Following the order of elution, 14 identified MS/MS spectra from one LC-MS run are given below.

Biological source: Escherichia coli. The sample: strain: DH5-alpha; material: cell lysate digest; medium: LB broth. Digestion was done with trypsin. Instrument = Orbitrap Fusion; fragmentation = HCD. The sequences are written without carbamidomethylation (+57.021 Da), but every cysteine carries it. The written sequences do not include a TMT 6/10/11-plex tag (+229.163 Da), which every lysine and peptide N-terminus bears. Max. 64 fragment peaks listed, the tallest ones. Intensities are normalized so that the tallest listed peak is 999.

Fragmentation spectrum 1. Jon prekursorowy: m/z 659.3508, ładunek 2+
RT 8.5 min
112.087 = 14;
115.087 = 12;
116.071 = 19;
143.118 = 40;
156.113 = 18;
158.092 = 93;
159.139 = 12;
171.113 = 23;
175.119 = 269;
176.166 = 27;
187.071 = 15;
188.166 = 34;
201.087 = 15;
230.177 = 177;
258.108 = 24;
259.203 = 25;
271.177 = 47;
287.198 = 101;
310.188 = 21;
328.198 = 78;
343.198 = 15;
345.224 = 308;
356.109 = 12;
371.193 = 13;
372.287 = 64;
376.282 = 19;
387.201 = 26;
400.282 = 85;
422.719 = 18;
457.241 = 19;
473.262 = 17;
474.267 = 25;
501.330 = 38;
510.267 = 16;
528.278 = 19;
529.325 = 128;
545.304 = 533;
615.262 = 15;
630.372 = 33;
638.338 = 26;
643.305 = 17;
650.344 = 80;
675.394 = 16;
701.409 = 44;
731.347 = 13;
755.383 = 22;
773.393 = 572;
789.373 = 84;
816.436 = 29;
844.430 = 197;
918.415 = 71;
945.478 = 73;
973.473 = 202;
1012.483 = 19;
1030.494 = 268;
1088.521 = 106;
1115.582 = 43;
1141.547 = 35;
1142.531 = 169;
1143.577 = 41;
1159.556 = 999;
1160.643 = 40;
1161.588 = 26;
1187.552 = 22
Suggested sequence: GLEEDAEGLR
P(correct): 99%
Next best: none found
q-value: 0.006
Organism: Escherichia coli
Peaks accounted for: 773.393 is b5 | 545.304 is y5 | 345.224 is y3 | 175.119 is y1 | 1030.494 is b8 | 973.473 is b7 | 844.430 is b6 | 529.325 is b3 | 158.092 is y1-NH3 | 400.282 is b2 | 789.373 is y7 | 650.344 is parent-H2O++ | 328.198 is y3-NH3 | 945.478 is a7 | 918.415 is y8 | 372.287 is a2 | 271.177 is y2-NH3 | 1115.582 is a9 | 1143.577 is b9 | 143.118 is int. GL-CO | 501.330 is a3 | 816.436 is a6 | 474.267 is y4 | 258.108 is int. AEG | 171.113 is int. GL | 755.383 is b5-H2O | 1012.483 is b8-H2O | 528.278 is y5-NH3 | 457.241 is y4-NH3 | 643.305 is y6-NH3 | 187.071 is int. DA | 201.087 is int. AE | 112.087 is imm R-NH3 | 371.193 is int. AEGL

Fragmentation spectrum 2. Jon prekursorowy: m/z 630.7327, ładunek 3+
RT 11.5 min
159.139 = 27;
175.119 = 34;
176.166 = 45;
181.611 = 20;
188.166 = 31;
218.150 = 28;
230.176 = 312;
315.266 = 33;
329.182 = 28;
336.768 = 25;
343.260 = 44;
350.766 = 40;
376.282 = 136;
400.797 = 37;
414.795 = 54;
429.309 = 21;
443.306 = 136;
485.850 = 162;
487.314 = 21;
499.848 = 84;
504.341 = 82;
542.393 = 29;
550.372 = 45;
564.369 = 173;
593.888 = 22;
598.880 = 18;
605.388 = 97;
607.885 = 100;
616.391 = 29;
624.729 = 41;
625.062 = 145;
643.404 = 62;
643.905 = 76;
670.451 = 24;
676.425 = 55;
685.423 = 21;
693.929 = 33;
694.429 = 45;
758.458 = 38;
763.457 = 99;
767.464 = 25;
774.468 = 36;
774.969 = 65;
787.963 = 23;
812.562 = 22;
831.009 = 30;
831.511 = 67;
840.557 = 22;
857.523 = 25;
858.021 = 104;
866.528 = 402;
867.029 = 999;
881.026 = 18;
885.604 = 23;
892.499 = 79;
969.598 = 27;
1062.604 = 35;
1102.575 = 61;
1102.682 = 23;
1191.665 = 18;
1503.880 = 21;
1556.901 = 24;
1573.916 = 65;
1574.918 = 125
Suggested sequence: LKQGIESATQK
P(correct): 99%
Next best: none found
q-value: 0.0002
Organism: Escherichia coli
Peaks accounted for: 564.369 is b6++ | 625.062 is parent-NH3+++ | 376.282 is y1 | 443.306 is b4++ | 607.885 is b7++ | 763.457 is y5 | 605.388 is y3 | 499.848 is b5++ | 504.341 is y2 | 892.499 is y6 | 643.905 is b8++ isotope | 774.969 is y10++ isotope | 643.404 is b8++ | 676.425 is y4 | 414.795 is b3++ | 694.429 is b9++ isotope | 343.260 is b1 | 624.729 is parent-H2O+++ | 350.766 is b2++ | 774.468 is y10++ | 1062.604 is y8 | 315.266 is a1 | 693.929 is b9++ | 885.604 is b4 | 487.314 is y2-NH3 | 685.423 is b9-NH3++ | 598.880 is b7-H2O++

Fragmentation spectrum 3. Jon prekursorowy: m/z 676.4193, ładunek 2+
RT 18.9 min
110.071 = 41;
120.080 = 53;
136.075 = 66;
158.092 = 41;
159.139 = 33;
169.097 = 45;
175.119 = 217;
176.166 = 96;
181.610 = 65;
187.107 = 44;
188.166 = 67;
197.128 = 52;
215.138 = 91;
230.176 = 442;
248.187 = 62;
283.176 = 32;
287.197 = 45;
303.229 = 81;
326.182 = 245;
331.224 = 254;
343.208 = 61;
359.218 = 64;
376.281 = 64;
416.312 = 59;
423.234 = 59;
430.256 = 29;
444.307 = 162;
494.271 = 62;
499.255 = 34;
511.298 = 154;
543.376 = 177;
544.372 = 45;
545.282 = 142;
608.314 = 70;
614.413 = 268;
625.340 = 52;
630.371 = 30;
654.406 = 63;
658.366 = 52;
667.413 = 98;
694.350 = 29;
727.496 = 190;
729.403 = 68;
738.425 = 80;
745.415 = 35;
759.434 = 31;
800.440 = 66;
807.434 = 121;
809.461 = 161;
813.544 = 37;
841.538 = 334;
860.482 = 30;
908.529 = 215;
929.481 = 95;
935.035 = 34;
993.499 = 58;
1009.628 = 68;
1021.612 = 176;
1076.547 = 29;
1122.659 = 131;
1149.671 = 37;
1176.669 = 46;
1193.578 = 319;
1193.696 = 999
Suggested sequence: TIVALNPAPAR
P(correct): 99%
Next best: none found
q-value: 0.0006
Organism: Escherichia coli
Peaks accounted for: 841.538 is b6 | 614.413 is b4 | 326.182 is y3-NH3 | 175.119 is y1 | 908.529 is y9 | 727.496 is b5 | 543.376 is b3 | 1021.612 is y10 | 809.461 is y8 | 511.298 is y5 | 667.413 is parent-H2O++ | 738.425 is y7 | 608.314 is y6-NH3 | 1009.628 is b8 | 494.271 is y5-NH3 | 343.208 is y3 | 625.340 is y6 | 169.097 is int. PA | 158.092 is y1-NH3 | 813.544 is a6

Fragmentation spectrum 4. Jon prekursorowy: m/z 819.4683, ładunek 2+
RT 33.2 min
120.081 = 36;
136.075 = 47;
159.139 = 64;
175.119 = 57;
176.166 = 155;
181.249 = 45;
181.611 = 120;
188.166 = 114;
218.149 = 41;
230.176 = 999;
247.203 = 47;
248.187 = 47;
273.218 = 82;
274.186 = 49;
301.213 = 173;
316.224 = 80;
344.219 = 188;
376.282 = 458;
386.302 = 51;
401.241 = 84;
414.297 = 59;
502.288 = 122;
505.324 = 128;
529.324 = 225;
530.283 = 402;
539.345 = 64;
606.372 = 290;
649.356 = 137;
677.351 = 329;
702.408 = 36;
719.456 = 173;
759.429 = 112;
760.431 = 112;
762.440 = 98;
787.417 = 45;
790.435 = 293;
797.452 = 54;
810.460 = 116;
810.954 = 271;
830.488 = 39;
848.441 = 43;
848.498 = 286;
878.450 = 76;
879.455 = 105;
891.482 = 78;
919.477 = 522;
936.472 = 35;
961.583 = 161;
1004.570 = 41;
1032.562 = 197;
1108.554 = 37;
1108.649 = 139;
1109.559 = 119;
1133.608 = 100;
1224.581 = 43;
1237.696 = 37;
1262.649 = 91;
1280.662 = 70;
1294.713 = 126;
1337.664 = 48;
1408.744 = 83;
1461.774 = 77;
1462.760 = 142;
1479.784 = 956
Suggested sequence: NGEFIEITEK
P(correct): 99%
Next best: none found
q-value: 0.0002
Organism: Escherichia coli
Peaks accounted for: 919.477 is b6 | 376.282 is y1 | 530.283 is b3 | 677.351 is b4 | 790.435 is b5 | 606.372 is y3 | 848.498 is y5 | 810.954 is parent-NH3++ | 1032.562 is b7 | 344.219 is b1 | 719.456 is y4 | 961.583 is y6 | 1108.649 is y7 | 649.356 is a4 | 505.324 is y2 | 1294.713 is y9 | 502.288 is a3 | 810.460 is parent-H2O++ | 1133.608 is b8 | 762.440 is a5 | 1262.649 is b9 | 401.241 is b2 | 316.224 is a1 | 891.482 is a6 | 1004.570 is a7 | 830.488 is y5-H2O | 1237.696 is y8 | 120.081 is imm F
Probably co-isolated: AIDFSDGYYK, 2+, precursor 818.94. Ions: 414.297 is b2 | 529.324 is b3 | 539.345 is y2 | 702.408 is y3 | 759.429 is y4 | 878.450 is b6 | 1108.554 is y7

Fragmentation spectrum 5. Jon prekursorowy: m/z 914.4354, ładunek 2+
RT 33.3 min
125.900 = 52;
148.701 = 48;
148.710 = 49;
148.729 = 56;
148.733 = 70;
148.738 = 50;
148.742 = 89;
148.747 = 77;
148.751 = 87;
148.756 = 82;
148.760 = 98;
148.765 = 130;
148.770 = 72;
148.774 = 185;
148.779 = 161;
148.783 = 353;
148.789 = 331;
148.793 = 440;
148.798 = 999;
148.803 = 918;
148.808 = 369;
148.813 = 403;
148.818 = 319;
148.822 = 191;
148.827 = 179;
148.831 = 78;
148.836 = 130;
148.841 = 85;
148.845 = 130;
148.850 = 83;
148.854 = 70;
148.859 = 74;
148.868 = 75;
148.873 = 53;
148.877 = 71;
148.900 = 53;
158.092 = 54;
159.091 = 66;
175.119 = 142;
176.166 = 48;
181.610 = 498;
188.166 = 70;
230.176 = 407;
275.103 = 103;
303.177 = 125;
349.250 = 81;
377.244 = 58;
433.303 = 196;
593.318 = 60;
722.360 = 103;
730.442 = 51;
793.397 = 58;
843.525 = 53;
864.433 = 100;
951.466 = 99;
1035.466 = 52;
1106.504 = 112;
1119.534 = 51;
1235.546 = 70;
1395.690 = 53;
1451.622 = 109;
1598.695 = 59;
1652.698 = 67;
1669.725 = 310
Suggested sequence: FSEEAASWMQEQR
P(correct): 90%
Next best: none found
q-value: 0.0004
Organism: Escherichia coli
Peaks accounted for: 175.119 is y1 | 303.177 is y2 | 1106.504 is y9 | 1451.622 is y12 | 722.360 is b4 | 864.433 is b6 | 951.466 is b7 | 349.250 is a1 | 1235.546 is y10 | 159.091 is imm W | 593.318 is b3 | 377.244 is b1 | 793.397 is b5 | 158.092 is y1-NH3 | 1035.466 is y8 | 1119.534 is b8-H2O

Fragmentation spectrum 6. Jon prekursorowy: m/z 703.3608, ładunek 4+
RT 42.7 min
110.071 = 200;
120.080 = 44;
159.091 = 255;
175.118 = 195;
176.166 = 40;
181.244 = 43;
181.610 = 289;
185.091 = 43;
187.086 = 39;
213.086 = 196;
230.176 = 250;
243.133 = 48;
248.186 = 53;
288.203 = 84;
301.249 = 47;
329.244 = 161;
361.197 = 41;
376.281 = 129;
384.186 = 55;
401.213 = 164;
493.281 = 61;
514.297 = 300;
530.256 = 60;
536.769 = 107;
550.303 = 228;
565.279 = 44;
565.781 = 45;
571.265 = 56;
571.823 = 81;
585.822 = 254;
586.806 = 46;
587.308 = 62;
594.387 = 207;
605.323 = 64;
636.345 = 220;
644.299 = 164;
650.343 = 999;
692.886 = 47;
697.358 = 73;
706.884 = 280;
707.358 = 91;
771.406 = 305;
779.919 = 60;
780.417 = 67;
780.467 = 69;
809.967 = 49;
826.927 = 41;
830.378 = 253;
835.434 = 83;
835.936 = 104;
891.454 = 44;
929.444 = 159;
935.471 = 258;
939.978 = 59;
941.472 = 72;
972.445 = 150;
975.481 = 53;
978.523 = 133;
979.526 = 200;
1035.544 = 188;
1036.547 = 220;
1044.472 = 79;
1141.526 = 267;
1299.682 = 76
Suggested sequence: ERLEEVNAELEQPDVWNEPER
P(correct): 99%
Next best: none found
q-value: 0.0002
Organism: Escherichia coli
Peaks accounted for: 650.343 is b9++ | 771.406 is b11++ | 706.884 is b10++ | 1141.526 is y9 | 159.091 is imm W | 585.822 is b8++ | 830.378 is y6 | 550.303 is b7++ | 213.086 is int. PD | 175.118 is y1 | 644.299 is y5 | 401.213 is y3 | 929.444 is y7 | 835.936 is b12++ isotope | 835.434 is b12++ | 1044.472 is y8 | 1299.682 is b9 | 941.472 is b14++ | 493.281 is b6++ | 530.256 is y4 | 571.265 is y9++ | 384.186 is y3-NH3 | 243.133 is int. LE | 185.091 is int. PD-CO | 826.927 is b12-NH3++

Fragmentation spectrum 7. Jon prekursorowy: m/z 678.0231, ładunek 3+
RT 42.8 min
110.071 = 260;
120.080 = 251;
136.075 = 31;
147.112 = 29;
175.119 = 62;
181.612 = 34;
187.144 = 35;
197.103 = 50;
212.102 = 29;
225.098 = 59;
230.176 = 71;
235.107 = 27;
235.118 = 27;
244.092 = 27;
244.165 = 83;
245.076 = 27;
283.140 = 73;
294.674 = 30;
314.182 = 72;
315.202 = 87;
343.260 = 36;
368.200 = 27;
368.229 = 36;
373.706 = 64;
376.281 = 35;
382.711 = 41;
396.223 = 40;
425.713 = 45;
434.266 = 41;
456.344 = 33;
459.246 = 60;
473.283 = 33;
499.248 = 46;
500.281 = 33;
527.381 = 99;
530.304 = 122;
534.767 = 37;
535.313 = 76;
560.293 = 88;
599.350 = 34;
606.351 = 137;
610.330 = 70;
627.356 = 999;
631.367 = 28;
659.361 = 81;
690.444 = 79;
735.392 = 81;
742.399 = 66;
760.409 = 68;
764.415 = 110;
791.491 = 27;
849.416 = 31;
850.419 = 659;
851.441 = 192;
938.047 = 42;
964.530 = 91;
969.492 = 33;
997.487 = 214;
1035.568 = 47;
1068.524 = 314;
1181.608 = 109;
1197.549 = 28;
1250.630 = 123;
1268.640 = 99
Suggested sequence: GFTAEDFALSHPGGALGR
P(correct): 99%
Next best: none found
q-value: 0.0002
Organism: Escherichia coli
Peaks accounted for: 627.356 is y7 | 850.419 is b6 | 1068.524 is b8 | 110.071 is imm H | 120.080 is imm F | 997.487 is b7 | 851.441 is y9 | 606.351 is b4 | 1250.630 is b10-H2O | 530.304 is y6 | 764.415 is y8 | 1181.608 is b9 | 1268.640 is b10 | 964.530 is y10 | 735.392 is b5 | 535.313 is b3 | 283.140 is int. PGGA | 314.182 is y7++ | 610.330 is y7-NH3 | 175.119 is y1 | 225.098 is int. SH | 197.103 is int. SH-CO | 1035.568 is y11 | 382.711 is y8++ | 434.266 is b2 | 396.223 is int. PGGAL | 473.283 is y5 | 969.492 is a7 | 212.102 is int. PGG | 245.076 is int. ED | 235.118 is int. HP

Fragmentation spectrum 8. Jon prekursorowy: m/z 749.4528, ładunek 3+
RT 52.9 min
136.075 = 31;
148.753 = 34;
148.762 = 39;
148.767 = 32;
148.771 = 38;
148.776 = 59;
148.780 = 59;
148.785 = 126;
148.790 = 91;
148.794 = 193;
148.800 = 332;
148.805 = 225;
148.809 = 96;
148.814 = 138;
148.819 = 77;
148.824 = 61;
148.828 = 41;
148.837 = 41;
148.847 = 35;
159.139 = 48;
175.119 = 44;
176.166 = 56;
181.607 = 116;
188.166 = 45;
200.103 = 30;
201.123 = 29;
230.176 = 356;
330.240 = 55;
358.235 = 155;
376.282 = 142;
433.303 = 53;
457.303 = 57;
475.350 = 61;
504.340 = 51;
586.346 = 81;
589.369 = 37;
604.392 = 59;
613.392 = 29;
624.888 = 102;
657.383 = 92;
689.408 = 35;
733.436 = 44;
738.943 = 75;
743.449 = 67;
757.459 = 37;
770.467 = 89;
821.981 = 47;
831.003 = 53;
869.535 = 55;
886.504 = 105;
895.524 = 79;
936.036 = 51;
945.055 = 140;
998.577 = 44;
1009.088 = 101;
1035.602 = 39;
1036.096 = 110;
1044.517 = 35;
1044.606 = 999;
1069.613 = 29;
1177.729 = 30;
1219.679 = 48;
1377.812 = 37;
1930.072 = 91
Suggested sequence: QVEALVEASKEEVK
P(correct): 99%
Next best: none found
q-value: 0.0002
Organism: Escherichia coli
Peaks accounted for: 358.235 is b1 | 376.282 is y1 | 945.055 is y13++ | 886.504 is b12++ | 624.888 is y7++ | 657.383 is b4 | 770.467 is b5 | 586.346 is b3 | 895.524 is y12++ | 738.943 is y9++ | 743.449 is parent-H2O+++ | 475.350 is y2 | 604.392 is y3 | 457.303 is b2 | 869.535 is b6 | 330.240 is a1 | 831.003 is y11++ | 936.036 is b13++ | 821.981 is b11++ | 733.436 is y4 | 998.577 is b7 | 757.459 is b10++ | 589.369 is y6++ | 1377.812 is y8 | 689.408 is y8++ | 1177.729 is y6 | 1069.613 is b8

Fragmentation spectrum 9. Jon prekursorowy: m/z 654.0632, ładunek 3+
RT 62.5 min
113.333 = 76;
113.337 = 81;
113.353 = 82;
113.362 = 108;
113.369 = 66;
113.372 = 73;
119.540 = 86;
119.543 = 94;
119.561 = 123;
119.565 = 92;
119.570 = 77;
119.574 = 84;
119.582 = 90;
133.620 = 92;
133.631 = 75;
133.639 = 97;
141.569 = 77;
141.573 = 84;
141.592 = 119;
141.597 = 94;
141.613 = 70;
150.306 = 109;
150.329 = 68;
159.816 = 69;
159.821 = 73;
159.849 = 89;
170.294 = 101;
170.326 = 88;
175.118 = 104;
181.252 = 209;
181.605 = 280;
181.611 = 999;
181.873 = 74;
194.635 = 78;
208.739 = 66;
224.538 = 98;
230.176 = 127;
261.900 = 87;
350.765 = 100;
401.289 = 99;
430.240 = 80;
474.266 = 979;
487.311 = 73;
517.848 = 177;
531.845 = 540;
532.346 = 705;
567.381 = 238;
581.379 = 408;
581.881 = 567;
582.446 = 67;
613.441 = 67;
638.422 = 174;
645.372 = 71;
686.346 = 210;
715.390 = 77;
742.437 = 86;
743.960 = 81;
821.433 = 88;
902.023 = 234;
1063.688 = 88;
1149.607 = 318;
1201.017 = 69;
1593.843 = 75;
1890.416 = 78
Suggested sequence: KITFNVIPDPTTR
P(correct): 99%
Next best: none found
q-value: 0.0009
Organism: Escherichia coli
Peaks accounted for: 474.266 is y4 | 532.346 is b5++ isotope | 581.881 is b6++ isotope | 531.845 is b5++ | 581.379 is b6++ | 686.346 is y6 | 175.118 is y1 | 350.765 is b2++ | 401.289 is b3++ | 743.960 is b9++

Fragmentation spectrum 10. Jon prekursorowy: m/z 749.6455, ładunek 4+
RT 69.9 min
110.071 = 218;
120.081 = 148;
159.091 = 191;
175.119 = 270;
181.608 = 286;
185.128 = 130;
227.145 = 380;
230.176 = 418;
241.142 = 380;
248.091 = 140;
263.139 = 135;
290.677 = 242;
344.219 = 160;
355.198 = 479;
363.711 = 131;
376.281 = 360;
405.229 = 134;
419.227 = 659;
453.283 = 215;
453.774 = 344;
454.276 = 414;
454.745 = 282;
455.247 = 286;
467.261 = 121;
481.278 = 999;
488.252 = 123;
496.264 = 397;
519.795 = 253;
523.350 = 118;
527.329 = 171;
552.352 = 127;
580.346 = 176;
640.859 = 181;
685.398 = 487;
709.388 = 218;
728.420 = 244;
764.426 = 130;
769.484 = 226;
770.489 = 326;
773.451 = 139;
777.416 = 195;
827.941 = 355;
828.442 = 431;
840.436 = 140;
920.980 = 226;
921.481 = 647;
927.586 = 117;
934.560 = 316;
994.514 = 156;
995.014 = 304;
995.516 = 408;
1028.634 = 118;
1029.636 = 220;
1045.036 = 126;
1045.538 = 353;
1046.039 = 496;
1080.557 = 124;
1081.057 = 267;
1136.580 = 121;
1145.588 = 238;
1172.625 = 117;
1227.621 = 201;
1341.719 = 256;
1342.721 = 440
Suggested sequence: GGHVEQATFWTGLRPMTPDGTPVVGR
P(correct): 90%
Next best: none found
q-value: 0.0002
Organism: Escherichia coli
Peaks accounted for: 481.278 is b3 | 419.227 is b6++ | 685.398 is y7 | 355.198 is b5++ | 496.264 is b8-H2O++ | 241.142 is b3++ | 455.247 is b7++ isotope | 454.745 is b7++ | 175.119 is y1 | 290.677 is b4++ | 709.388 is b5 | 110.071 is imm H | 453.283 is a3 | 159.091 is imm W | 580.346 is b4 | 527.329 is y5 | 344.219 is b2 | 120.081 is imm F | 552.352 is a4

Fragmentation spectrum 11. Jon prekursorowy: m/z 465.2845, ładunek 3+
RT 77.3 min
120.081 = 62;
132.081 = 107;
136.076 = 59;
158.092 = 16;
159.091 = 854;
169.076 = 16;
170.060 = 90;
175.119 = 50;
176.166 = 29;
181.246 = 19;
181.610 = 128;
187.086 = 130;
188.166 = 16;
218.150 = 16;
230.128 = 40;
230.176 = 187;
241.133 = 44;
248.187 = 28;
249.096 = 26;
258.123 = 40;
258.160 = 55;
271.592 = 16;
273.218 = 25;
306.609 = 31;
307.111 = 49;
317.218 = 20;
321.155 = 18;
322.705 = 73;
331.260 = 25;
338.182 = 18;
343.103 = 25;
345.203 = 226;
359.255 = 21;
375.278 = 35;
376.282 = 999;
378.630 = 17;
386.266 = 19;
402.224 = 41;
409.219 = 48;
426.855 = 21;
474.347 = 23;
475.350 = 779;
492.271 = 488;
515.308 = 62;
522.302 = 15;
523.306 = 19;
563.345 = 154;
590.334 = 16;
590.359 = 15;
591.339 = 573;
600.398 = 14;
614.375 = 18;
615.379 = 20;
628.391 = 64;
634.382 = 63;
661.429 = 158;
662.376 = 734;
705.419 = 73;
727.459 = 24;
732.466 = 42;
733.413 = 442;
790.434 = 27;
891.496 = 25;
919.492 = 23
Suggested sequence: DFVAAWVK
P(correct): 99%
Next best: none found
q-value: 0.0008
Organism: Escherichia coli
Peaks accounted for: 376.282 is y1 | 159.091 is imm W | 475.350 is y2 | 662.376 is b4 | 591.339 is b3 | 492.271 is b2 | 733.413 is b5 | 345.203 is b1 | 661.429 is y3 | 563.345 is a3 | 322.705 is y3-NH3++ | 705.419 is a5 | 634.382 is a4 | 120.081 is imm F | 732.466 is y4 | 258.123 is int. AW | 891.496 is a6 | 919.492 is b6 | 359.255 is y1-NH3

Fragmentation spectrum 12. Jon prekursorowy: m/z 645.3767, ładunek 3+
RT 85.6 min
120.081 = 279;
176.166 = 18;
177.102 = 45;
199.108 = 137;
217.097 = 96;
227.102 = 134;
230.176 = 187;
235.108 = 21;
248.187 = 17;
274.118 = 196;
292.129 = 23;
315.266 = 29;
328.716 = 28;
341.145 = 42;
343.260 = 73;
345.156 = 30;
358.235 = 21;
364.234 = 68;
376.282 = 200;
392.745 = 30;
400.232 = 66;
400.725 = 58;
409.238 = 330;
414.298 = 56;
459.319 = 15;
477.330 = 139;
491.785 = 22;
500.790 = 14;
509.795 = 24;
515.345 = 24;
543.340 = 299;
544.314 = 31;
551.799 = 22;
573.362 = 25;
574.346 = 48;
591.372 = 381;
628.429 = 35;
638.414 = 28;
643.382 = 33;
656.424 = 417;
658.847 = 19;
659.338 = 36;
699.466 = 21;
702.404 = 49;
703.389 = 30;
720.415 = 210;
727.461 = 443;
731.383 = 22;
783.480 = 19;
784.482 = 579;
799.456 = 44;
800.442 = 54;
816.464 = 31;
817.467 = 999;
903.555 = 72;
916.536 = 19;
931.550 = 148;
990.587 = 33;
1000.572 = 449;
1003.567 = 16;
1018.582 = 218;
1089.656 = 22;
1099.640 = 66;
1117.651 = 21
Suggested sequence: IAELAGFSVPENTK
P(correct): 99%
Next best: none found
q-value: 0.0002
Organism: Escherichia coli
Peaks accounted for: 817.467 is y5 | 784.482 is b6 | 1000.572 is b8-H2O | 727.461 is b5 | 656.424 is b4 | 591.372 is y3 | 409.238 is y5++ | 543.340 is b3 | 120.081 is imm F | 1018.582 is b8 | 720.415 is y4 | 376.282 is y1 | 274.118 is int. GFS-H2O | 931.550 is b7 | 477.330 is y2 | 199.108 is int. PE-CO | 227.102 is int. PE | 217.097 is int. FS-H2O | 343.260 is b1 | 903.555 is a7 | 1099.640 is b9-H2O | 400.232 is y5-H2O++ | 400.725 is y5-NH3++ | 414.298 is b2 | 800.442 is y5-NH3 | 702.404 is y4-H2O | 574.346 is y3-NH3 | 799.456 is y5-H2O | 341.145 is int. PEN | 628.429 is a4 | 990.587 is a8 | 703.389 is y4-NH3 | 315.266 is a1 | 638.414 is b4-H2O | 573.362 is y3-H2O | 515.345 is a3 | 292.129 is int. GFS | 1089.656 is a9 | 1117.651 is b9 | 235.108 is int. FS | 699.466 is a5 | 916.536 is y6 | 1003.567 is y7 | 459.319 is y2-H2O

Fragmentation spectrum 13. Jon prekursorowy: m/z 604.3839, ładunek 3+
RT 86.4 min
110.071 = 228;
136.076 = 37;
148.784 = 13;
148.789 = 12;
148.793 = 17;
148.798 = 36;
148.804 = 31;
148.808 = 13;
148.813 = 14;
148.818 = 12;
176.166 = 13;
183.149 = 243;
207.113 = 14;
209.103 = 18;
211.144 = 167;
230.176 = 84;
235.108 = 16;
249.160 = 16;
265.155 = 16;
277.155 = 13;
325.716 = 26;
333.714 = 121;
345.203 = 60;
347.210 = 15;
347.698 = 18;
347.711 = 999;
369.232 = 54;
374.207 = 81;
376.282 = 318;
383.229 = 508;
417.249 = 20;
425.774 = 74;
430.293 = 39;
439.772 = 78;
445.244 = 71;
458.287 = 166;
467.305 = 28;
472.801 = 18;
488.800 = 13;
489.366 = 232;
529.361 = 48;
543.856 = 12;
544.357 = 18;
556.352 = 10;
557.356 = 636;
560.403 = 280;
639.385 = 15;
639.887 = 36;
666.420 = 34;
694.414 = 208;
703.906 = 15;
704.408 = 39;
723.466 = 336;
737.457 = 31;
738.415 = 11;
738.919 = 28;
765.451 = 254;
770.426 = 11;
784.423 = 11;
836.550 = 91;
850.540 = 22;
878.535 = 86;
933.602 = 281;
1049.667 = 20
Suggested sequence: DLVHAIPLYAIK
P(correct): 99%
Next best: none found
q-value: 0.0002
Organism: Escherichia coli
Peaks accounted for: 347.711 is b4++ | 557.356 is b3 | 383.229 is b5++ | 723.466 is y4 | 376.282 is y1 | 933.602 is y6 | 560.403 is y3 | 765.451 is b5 | 183.149 is int. IP-CO | 489.366 is y2 | 110.071 is imm H | 694.414 is b4 | 211.144 is int. IP | 458.287 is b2 | 836.550 is y5 | 878.535 is b6 | 439.772 is b6++ | 345.203 is b1 | 529.361 is a3 | 430.293 is a2 | 136.076 is imm Y | 666.420 is a4 | 737.457 is a5 | 467.305 is y6++ | 850.540 is a6 | 209.103 is int. HA | 235.108 is int. YA | 249.160 is int. LY-CO | 207.113 is int. YA-CO | 277.155 is int. LY

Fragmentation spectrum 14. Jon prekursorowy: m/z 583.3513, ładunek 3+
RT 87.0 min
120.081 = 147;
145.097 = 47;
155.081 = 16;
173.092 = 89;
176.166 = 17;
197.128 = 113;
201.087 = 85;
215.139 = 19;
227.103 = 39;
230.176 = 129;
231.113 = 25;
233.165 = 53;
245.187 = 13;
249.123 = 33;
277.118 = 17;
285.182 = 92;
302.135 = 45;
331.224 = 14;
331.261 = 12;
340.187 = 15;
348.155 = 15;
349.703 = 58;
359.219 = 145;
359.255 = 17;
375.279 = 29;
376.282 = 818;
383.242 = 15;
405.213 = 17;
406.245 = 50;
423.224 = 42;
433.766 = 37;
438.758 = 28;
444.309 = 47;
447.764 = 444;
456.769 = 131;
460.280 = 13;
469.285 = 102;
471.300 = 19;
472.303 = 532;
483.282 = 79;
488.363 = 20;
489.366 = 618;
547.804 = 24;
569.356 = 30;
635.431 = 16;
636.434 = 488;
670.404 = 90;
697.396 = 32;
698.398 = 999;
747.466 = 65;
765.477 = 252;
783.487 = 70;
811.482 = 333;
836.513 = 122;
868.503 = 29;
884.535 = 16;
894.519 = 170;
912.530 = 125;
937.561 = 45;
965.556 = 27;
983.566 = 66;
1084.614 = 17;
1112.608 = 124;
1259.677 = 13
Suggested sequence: ELPELTAEFIK
P(correct): 99%
Next best: none found
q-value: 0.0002
Organism: Escherichia coli
Peaks accounted for: 698.398 is b4 | 376.282 is y1 | 489.366 is y2 | 472.303 is b2 | 636.434 is y3 | 811.482 is b5 | 765.477 is y4 | 894.519 is b6-H2O | 120.081 is imm F | 359.219 is b1 | 912.530 is b6 | 1112.608 is b8 | 836.513 is y5 | 197.128 is int. LT-H2O | 469.285 is y6++ | 670.404 is a4 | 173.092 is int. TA | 201.087 is int. AE | 783.487 is a5 | 983.566 is b7 | 747.466 is y4-H2O | 145.097 is int. TA-CO | 444.309 is a2 | 937.561 is y6 | 302.135 is int. TAE | 227.103 is int. PE | 249.123 is int. EF-CO | 569.356 is b3 | 965.556 is b7-H2O | 215.139 is int. LT | 277.118 is int. EF | 359.255 is y1-NH3 | 1084.614 is a8 | 884.535 is a6 | 155.081 is int. TA-H2O | 383.242 is y4++ | 348.155 is int. AEF | 340.187 is int. LPE | 331.224 is a1 | 460.280 is y6-H2O++ | 1259.677 is b9 | 245.187 is y2++